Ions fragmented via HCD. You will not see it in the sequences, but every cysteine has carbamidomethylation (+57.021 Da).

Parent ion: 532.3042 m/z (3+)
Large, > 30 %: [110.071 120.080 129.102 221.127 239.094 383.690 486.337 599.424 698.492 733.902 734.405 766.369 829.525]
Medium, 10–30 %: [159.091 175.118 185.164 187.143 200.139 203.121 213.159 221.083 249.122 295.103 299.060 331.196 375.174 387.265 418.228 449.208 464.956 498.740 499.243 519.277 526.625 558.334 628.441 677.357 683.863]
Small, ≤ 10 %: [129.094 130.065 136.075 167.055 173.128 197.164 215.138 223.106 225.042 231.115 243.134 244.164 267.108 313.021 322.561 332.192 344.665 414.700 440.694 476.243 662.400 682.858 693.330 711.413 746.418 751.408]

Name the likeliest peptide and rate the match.
KLEEEHMVIVIVR [very strong]

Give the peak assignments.
immonium H 110.07 | y(1) 175.12 | VI-CO internal 185.16 | MV-CO internal 203.12 | VI internal 213.16 | LE-CO internal 215.14 | MV internal 231.12 | LE internal 243.13 | EH internal 267.11 | b(6)-NH3^2 375.17 | b(6)^2 383.69 | y(3) 387.27 | b(7)-NH3^2 440.69 | b(7)^2 449.21 | y(4) 486.34 | b(8)^2 498.74 | parent-NH3^3 526.63 | y(5) 599.42 | y(11)^2 677.36 | y(6) 698.49 | y(12)^2 733.90 | y(12)^2 isotope 734.41 | b(6) 766.37 | y(7) 829.53

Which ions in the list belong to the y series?
y1, y3, y4, y5, y6, y7, y11 and y12.